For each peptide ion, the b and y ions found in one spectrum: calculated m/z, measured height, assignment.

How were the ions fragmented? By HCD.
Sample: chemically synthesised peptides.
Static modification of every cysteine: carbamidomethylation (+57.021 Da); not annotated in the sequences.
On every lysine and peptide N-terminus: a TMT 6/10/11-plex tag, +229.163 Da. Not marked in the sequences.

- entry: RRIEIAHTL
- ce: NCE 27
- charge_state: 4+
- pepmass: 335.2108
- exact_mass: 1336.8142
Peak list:
484.814, Intensität 100 [b6(2+)] / 392.753, Intensität 30 [b4(2+)] /
449.295, Intensität 26 [b5(2+)] / 369.231, Intensität 19 [b7(3+)] /
402.914, Intensität 15 [b8(3+)] / 553.343, Intensität 13 [b7(2+)] /
233.150, Intensität 12 [y2] / 262.171, Intensität 12 [b4(3+)] /
323.545, Intensität 12 [b6(3+)] / 132.102, Intensität 11 [y1] /
299.866, Intensität 4 [b5(3+)] / 271.690, Intensität 3 [b2(2+)] /
181.462, Intensität 2 [b2(3+)]

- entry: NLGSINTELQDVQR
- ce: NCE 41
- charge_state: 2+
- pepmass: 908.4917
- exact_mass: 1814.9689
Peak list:
344.213, Intensität 100 [b1] / 402.246, Intensität 98 [y3] /
175.119, Intensität 67 [y1] / 601.351, Intensität 57 [b4] /
514.319, Intensität 32 [b3] / 457.297, Intensität 26 [b2] /
714.435, Intensität 26 [b5] / 828.478, Intensität 25 [b6] /
758.416, Intensität 22 [y6] / 1058.568, Intensität 20 [b8] /
303.178, Intensität 15 [y2] / 517.273, Intensität 12 [y4] /
1359.686, Intensität 11 [y12] / 929.525, Intensität 9 [b7] /
1102.549, Intensität 8 [y9] / 645.331, Intensität 7 [y5] /
887.458, Intensität 7 [y7] / 988.506, Intensität 7 [y8] /
1472.770, Intensität 5 [y13] / 1171.652, Intensität 4 [b9] /
1215.633, Intensität 4 [y10] / 1302.665, Intensität 4 [y11] /
1414.738, Intensität 4 [b11]

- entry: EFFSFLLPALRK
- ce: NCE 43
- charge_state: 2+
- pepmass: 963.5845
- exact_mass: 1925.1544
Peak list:
359.213, Intensität 100 [b1] / 376.276, Intensität 48 [y1] /
506.281, Intensität 47 [b2] / 740.382, Intensität 38 [b4] /
887.450, Intensität 34 [b5] / 813.551, Intensität 32 [y5] /
653.350, Intensität 31 [b3] / 1000.534, Intensität 26 [b6] /
926.635, Intensität 11 [y6] / 1113.618, Intensität 11 [b7] /
1273.819, Intensität 11 [y9] / 1039.719, Intensität 8 [y7] /
1186.787, Intensität 7 [y8] / 1420.888, Intensität 6 [y10] /
532.377, Intensität 5 [y2] / 1567.956, Intensität 5 [y11] /
784.482, Intensität 4 [y11(2+)] / 1210.671, Intensität 4 [b8] /
645.461, Intensität 3 [y3] / 637.413, Intensität 2 [y9(2+)] /
716.498, Intensität 2 [y4] / 775.950, Intensität 2 [b11(2+)] /
1281.708, Intensität 2 [b9] / 1550.893, Intensität 2 [b11]